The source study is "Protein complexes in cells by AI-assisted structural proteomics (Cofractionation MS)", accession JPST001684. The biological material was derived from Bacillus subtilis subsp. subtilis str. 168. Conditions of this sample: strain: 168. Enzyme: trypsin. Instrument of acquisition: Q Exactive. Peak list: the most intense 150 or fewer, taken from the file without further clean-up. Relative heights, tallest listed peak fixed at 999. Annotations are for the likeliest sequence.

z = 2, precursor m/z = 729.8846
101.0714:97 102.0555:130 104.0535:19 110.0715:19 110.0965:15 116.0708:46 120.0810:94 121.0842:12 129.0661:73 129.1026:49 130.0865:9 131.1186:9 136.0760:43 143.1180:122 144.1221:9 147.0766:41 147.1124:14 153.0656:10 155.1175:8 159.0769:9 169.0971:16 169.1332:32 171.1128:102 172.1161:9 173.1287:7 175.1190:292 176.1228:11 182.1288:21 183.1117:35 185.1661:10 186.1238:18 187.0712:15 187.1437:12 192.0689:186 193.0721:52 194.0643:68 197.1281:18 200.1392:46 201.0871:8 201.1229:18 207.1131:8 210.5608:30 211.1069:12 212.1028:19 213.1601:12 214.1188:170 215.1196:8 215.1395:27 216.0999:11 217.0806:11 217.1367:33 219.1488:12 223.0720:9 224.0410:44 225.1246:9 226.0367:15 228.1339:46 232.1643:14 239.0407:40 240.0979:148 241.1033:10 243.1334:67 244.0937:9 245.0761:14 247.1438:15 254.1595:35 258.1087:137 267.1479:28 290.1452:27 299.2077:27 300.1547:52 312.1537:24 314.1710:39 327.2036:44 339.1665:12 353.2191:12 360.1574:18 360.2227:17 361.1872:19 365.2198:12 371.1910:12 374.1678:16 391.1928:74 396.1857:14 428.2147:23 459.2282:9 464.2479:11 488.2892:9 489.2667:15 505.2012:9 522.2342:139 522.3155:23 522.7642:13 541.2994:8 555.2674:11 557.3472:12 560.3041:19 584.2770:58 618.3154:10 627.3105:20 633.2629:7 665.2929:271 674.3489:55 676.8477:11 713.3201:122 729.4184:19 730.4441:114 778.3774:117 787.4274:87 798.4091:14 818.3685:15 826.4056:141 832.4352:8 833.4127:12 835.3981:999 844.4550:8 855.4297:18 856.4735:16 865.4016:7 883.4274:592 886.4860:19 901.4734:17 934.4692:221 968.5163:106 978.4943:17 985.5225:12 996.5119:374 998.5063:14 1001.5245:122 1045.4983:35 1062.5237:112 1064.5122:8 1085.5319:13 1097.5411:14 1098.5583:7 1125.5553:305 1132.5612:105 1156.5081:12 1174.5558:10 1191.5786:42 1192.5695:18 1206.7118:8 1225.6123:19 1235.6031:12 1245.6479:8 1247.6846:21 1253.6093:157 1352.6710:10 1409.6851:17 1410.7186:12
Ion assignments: -
Proposed peptide: unknown